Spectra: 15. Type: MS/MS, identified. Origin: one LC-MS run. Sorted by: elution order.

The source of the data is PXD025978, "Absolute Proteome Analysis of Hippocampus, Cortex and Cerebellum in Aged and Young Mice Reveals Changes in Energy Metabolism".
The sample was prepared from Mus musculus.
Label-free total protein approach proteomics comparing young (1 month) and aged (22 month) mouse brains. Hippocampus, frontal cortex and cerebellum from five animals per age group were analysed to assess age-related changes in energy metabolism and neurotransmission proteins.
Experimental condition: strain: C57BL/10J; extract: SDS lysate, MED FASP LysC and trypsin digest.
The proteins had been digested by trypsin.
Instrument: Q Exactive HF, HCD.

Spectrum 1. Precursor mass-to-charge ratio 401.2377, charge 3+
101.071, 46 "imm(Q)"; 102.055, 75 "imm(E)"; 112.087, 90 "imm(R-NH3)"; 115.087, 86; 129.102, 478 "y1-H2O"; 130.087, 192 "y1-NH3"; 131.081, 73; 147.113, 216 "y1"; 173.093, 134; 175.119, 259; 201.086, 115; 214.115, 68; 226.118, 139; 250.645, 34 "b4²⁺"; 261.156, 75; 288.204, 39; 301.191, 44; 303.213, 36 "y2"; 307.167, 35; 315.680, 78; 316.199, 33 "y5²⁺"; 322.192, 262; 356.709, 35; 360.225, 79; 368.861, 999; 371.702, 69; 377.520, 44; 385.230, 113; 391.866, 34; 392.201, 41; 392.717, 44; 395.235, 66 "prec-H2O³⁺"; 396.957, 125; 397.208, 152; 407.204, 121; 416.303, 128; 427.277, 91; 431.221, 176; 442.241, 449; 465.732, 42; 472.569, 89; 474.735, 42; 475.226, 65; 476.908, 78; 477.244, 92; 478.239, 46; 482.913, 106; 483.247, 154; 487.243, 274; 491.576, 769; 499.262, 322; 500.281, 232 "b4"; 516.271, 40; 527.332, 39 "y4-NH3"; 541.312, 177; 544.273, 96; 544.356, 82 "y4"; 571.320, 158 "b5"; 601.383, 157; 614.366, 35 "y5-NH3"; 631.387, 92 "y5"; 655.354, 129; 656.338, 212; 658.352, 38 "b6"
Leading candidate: IRTEASQIRK - confident, 99%

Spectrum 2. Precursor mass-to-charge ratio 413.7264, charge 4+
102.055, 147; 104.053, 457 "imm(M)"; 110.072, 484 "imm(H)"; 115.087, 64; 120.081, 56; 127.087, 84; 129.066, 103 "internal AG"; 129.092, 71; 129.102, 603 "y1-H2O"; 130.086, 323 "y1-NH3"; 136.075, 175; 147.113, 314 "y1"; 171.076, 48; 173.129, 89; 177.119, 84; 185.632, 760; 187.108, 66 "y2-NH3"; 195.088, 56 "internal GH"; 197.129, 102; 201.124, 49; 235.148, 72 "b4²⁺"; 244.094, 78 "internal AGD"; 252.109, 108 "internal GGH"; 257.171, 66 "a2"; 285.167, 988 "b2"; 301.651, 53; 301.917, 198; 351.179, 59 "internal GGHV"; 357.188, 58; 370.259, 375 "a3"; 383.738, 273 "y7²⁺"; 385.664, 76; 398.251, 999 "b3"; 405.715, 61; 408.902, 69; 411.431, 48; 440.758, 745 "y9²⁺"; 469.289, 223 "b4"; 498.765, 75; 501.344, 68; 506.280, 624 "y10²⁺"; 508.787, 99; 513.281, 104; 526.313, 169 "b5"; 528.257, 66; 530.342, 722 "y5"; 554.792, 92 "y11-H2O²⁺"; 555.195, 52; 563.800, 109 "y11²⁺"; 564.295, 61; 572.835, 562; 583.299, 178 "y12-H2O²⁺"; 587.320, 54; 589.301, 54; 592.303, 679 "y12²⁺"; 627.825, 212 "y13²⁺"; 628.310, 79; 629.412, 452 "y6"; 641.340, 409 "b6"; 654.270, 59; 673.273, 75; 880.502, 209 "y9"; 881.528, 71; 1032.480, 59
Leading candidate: RQIAGDMGGHVGIRGK - confident, 99%

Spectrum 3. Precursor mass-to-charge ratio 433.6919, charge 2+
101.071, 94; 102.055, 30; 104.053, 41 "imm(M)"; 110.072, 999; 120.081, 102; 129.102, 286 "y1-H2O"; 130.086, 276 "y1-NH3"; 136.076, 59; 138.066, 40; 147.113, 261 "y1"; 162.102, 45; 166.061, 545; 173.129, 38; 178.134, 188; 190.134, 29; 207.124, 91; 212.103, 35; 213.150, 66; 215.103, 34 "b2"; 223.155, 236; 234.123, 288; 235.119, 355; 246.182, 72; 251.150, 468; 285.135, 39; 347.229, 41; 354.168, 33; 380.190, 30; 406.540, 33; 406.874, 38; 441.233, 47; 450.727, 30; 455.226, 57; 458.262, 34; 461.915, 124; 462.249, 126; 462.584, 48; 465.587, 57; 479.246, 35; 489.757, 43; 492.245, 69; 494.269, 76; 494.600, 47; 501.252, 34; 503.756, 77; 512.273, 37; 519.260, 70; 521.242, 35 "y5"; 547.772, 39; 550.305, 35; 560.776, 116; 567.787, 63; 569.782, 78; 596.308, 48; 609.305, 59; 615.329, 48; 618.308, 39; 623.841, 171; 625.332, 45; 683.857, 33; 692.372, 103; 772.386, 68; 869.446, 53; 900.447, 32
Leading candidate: VDMPCSSK - fairly confident, 90%

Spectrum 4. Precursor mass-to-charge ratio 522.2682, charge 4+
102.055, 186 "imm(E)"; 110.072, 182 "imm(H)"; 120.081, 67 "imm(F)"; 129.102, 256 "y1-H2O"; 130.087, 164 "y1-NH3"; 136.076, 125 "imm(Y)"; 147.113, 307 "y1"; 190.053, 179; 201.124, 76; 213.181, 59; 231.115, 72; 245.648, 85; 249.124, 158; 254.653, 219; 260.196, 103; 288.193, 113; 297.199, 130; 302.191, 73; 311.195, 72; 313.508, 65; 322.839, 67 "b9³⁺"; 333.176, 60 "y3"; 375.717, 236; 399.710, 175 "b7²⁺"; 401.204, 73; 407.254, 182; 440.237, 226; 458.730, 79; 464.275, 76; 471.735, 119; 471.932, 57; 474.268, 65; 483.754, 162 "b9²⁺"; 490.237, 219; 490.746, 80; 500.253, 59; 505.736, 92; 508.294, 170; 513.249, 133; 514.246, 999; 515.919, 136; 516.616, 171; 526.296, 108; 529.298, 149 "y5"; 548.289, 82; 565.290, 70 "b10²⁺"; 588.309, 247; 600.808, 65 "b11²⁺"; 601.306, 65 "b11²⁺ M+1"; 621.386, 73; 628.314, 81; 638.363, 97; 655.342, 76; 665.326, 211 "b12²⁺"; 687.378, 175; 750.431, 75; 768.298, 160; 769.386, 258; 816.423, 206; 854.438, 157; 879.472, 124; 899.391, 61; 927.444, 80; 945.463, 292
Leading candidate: FRRGSGHPAYAEVEPVGEK - fairly confident, 90%
Likely also present: RLHTLEEVNNNVK (3+, m/z 522.62): b3 407.254 | y4 474.268 | y5 588.309 | b5 621.386 | y6 687.378 | b6 750.431 | y7 816.423 | b7 879.472 | y8 945.463

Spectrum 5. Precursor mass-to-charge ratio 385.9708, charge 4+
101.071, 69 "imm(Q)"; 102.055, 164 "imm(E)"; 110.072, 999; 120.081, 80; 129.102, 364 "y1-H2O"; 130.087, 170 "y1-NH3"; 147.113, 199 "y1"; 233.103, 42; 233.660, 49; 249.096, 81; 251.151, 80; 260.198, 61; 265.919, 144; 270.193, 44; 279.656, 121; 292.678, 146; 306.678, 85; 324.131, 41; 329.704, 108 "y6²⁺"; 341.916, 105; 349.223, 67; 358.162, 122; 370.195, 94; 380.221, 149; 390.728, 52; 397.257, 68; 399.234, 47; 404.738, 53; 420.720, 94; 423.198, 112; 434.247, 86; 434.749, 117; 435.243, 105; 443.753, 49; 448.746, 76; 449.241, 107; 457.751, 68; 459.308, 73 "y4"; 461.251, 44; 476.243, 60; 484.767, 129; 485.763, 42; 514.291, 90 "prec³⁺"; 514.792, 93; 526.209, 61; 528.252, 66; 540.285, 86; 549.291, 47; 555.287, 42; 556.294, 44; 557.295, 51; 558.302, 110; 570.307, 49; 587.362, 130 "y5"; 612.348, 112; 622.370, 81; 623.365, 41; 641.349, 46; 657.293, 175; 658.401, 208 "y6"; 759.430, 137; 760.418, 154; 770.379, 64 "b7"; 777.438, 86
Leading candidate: LDRANAEIAQVRGK - fairly confident, 90%

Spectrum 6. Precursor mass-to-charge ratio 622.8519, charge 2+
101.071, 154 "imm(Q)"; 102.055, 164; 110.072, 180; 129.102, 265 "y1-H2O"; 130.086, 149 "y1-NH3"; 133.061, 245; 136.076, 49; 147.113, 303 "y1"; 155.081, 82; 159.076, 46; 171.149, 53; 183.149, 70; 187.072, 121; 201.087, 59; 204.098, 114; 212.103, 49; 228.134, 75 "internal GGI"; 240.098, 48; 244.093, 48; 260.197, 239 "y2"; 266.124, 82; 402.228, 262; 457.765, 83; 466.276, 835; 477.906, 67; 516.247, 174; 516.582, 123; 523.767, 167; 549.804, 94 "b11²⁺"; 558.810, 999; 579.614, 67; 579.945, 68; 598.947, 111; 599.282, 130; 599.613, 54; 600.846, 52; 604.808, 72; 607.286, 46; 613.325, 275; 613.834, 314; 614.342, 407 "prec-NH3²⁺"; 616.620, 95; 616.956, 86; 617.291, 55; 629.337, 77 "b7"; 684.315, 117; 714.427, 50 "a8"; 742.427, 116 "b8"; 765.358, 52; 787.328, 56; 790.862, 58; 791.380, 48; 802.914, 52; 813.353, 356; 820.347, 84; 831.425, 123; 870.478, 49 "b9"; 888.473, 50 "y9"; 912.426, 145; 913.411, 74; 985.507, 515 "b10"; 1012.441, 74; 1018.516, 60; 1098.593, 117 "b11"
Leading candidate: RSIGTGGIQDLK - confident, 99%

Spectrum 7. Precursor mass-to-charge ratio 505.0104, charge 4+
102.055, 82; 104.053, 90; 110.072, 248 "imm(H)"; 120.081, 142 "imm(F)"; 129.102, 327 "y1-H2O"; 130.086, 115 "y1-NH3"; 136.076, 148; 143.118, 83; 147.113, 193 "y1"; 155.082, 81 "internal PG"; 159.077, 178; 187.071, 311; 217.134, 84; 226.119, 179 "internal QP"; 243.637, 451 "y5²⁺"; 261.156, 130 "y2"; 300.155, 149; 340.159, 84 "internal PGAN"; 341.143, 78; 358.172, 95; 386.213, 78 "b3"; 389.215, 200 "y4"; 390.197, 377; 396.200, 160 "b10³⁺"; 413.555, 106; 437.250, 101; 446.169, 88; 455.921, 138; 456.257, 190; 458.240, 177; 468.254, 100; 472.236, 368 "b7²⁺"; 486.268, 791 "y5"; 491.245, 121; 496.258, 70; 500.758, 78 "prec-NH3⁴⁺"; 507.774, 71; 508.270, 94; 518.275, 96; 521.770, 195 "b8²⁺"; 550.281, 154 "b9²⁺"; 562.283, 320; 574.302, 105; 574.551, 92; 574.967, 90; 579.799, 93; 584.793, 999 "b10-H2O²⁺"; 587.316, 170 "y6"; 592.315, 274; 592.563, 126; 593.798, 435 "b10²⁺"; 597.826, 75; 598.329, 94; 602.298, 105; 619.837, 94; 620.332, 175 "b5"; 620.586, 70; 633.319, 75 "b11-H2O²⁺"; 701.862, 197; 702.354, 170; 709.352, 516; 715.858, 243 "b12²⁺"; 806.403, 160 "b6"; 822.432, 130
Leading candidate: RTQPHWHVGSPFTPGANK - confident, 99%

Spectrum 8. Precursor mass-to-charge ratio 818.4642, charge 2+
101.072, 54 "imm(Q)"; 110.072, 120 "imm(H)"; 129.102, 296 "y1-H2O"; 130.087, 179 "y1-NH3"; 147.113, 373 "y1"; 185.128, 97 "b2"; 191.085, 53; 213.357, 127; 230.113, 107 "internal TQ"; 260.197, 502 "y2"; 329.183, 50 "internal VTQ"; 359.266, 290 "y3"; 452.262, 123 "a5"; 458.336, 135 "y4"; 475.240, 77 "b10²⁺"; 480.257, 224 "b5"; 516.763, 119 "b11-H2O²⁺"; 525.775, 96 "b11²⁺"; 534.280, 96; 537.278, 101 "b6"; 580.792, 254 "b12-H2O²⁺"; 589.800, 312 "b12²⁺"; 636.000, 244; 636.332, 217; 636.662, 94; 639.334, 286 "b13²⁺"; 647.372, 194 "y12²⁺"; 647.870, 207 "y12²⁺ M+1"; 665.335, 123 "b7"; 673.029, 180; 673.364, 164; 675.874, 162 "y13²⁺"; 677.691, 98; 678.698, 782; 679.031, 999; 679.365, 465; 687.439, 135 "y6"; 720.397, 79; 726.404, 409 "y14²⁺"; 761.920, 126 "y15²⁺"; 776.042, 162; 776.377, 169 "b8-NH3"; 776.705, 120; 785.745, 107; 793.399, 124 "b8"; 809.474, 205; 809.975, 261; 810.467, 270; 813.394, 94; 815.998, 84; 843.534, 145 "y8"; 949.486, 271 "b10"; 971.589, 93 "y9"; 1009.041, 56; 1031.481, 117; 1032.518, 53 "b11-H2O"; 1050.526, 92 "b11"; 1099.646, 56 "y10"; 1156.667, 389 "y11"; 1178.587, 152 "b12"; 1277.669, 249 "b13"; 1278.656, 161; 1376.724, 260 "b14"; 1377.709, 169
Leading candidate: IATGHGQQGVTQVVLK - confident, 99%

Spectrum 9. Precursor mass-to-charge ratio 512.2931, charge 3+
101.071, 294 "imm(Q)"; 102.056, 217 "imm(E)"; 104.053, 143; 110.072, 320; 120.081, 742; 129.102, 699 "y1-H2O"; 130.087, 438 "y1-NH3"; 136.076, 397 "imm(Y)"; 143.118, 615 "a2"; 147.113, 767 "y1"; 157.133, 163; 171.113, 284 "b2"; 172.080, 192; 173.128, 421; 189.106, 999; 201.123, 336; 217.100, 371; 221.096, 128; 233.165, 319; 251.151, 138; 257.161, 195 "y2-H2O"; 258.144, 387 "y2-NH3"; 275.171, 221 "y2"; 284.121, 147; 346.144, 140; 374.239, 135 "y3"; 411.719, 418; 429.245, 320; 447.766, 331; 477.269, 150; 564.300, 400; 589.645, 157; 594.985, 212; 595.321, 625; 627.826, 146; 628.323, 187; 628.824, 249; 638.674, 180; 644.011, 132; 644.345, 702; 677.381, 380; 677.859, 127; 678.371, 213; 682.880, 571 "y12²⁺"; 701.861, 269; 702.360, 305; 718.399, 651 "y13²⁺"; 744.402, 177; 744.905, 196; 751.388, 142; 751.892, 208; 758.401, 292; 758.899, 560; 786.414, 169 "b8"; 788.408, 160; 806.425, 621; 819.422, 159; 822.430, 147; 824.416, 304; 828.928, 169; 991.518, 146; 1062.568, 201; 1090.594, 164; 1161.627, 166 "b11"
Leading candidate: VAAERATSVYLVQK - fairly confident, 90%

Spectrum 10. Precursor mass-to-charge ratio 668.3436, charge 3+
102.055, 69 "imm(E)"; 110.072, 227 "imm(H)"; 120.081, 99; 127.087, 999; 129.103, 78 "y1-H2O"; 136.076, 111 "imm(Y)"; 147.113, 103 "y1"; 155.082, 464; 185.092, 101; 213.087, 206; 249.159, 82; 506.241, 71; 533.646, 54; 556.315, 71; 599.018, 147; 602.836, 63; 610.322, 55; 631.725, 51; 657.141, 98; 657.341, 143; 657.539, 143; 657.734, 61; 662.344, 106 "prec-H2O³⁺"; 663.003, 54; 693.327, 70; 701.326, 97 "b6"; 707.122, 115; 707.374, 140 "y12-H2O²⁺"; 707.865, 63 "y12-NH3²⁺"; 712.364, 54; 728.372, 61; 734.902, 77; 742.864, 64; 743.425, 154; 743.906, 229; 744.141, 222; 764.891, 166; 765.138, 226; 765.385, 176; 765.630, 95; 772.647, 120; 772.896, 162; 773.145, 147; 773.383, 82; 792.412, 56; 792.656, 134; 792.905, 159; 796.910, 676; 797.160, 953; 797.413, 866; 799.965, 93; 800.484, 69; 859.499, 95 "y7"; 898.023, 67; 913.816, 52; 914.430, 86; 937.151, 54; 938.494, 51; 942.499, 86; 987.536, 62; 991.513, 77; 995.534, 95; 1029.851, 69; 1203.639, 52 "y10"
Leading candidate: HTGYLEVSEQSQELVRK - fairly confident, 90%

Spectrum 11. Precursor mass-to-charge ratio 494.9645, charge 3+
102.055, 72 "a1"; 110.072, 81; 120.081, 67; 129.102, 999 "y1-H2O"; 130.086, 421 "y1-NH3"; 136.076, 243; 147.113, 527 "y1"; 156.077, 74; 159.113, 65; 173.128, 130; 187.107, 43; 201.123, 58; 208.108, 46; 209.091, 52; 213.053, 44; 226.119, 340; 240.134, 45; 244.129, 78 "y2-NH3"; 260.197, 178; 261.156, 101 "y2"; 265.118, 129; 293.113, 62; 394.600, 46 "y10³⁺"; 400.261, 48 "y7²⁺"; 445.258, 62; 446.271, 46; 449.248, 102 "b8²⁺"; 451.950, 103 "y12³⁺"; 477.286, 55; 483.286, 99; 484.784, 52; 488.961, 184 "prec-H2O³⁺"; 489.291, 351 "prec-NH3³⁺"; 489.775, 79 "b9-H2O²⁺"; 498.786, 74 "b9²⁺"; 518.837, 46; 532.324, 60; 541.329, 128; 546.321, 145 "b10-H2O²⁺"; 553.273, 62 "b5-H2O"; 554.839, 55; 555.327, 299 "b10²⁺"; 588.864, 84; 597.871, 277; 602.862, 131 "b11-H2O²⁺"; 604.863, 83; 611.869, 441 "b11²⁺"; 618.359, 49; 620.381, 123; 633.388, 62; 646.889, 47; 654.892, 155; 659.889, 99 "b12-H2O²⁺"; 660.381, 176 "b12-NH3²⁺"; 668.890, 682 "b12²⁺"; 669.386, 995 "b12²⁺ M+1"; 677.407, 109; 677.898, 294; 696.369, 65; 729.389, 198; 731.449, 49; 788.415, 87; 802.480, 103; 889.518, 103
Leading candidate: EGDRLIGRVILNK - confident, 99%

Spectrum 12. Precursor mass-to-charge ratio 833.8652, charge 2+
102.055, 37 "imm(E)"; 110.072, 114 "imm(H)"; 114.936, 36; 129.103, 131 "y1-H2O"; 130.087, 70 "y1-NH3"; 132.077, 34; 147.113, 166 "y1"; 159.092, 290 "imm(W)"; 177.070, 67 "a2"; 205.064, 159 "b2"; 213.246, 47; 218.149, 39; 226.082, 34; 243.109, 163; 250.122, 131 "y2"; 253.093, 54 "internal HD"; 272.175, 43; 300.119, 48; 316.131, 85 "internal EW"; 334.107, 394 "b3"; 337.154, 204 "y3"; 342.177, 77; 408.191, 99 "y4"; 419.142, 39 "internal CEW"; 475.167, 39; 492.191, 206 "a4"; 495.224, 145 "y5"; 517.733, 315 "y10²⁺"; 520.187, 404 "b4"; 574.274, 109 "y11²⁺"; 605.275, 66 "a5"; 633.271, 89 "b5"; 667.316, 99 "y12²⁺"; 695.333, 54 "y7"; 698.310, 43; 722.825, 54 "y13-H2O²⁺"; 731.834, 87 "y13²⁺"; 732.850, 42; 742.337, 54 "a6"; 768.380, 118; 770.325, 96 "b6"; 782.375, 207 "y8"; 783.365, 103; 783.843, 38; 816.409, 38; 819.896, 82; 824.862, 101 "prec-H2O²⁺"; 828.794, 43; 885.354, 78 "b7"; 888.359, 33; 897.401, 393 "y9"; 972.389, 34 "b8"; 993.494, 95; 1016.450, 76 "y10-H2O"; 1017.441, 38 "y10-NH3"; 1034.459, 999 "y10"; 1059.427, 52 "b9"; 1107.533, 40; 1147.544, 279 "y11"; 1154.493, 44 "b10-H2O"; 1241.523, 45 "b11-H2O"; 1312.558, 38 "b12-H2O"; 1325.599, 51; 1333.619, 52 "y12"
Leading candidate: TCEWIHDSSLSASCK - confident, 99%

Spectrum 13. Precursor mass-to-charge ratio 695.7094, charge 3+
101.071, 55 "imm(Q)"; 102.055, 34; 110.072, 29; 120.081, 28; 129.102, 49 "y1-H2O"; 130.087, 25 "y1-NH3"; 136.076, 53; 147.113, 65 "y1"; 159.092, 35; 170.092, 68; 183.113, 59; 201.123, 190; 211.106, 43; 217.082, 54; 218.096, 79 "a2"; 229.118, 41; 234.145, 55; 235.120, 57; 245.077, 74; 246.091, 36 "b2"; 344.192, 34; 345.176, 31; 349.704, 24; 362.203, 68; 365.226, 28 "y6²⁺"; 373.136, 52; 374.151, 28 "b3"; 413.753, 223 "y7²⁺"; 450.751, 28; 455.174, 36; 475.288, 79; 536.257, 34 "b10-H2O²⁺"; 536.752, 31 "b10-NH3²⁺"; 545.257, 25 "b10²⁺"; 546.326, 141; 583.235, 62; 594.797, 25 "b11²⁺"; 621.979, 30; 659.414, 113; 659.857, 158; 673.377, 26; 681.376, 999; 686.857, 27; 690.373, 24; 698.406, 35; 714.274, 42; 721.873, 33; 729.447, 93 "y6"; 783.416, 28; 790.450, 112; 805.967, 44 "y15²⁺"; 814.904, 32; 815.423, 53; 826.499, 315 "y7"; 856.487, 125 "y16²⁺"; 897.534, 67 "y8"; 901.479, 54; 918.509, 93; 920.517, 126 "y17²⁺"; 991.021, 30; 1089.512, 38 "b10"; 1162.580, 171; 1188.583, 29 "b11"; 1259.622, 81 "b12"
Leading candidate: NMQTSGRLSNVAPPCILRK - fairly confident, 90%
Likely also present: EVDEQMLAIQSK (2+, m/z 695.85): b2 229.118 | y2 234.145 | y3 362.203 | y4 475.288 | y5 546.326 | y6 659.414 | y7 790.450 | y8 918.509 | y10 1162.580

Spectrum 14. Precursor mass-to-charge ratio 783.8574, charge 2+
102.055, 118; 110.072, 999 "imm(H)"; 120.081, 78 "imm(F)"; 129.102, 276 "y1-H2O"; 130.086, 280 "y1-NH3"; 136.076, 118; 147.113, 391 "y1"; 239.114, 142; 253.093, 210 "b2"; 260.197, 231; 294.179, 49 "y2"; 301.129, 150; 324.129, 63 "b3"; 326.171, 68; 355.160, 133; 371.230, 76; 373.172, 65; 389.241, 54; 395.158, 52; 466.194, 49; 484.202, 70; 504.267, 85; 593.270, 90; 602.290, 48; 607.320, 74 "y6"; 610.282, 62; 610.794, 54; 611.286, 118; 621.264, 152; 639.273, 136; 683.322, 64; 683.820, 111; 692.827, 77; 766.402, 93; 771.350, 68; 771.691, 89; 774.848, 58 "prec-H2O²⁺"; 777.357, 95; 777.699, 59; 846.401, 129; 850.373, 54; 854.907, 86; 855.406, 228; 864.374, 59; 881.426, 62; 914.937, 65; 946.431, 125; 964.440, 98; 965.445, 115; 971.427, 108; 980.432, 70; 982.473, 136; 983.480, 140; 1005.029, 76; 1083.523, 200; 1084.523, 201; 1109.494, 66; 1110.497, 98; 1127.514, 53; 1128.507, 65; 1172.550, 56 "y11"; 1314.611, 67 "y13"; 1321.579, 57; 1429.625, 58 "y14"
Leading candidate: HDAATCFVDAGNAFK - confident, 99%
Likely also present: ENGVTHPIDYHTTDYVDEIK (3+, m/z 782.70): y2 260.197 | y3 389.241 | y4 504.267 | y6 766.402 | y7 881.426 | y8 982.473 | y9 1083.523

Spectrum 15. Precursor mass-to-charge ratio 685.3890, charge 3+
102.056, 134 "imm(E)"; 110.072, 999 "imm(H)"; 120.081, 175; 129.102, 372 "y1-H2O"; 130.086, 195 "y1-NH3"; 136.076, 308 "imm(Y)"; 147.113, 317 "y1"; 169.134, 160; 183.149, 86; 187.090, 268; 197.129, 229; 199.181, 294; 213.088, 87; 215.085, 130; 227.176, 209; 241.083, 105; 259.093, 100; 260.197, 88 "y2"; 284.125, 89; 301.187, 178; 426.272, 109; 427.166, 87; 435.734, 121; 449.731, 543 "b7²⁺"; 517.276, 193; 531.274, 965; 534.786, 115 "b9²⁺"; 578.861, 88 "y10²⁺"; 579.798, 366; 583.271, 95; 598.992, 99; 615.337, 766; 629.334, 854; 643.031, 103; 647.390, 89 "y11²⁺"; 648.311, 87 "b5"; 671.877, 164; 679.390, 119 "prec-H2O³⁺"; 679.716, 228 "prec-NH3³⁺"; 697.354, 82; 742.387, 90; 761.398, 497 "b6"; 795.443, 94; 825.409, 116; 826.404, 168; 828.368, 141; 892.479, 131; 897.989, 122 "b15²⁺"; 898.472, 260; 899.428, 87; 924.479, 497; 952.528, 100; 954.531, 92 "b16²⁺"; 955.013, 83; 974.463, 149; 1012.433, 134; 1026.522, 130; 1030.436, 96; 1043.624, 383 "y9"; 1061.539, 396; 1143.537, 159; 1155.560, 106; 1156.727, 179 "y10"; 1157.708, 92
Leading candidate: RYQEALHLGSQLLRELK - fairly confident, 90%